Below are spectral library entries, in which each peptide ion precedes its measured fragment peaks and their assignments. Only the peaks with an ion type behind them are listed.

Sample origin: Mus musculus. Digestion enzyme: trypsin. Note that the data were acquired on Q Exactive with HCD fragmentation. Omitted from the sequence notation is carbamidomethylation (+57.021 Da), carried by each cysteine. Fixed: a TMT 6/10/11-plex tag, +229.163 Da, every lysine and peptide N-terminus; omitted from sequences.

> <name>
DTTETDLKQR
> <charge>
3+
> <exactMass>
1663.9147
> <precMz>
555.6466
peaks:
102.055=11 E immonium
112.087=8 R-NH3 immonium
158.092=11 y1-NH3
175.119=58 y1
230.170=77 whole tag
345.197=25 b1
387.264=100 y4(2+)
446.245=12 b2
471.350=8 int LK
495.301=18 y6(2+)
529.283=9 b3-H2O
547.293=19 b3
660.869=12 y9(2+)
676.335=25 b4
681.880=15 b8(2+)
777.383=8 b5
892.410=46 b6
//
P(correct): 0.99

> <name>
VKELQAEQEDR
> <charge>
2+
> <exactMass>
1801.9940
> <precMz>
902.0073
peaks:
158.093=10 y1-NH3
175.119=100 y1
230.171=81 whole tag
290.146=37 y2
301.244=15 a1
329.239=21 b1
528.845=11 b5(2+)
547.248=25 y4
628.885=13 b7(2+)
686.497=14 b2
747.327=8 y6
787.545=7 a3
814.945=11 b10(2+)
815.540=20 b3
893.001=8 parent-H2O(2+)
893.495=12 parent-NH3(2+)
893.995=19 parent-NH3(2+)+i
928.624=11 b4
988.472=15 y8
1056.685=12 b5
1256.770=8 b7
1257.765=12 b7+i
1474.770=13 y10
1628.878=14 b10
1629.882=19 b10+i
//
P(correct): 0.99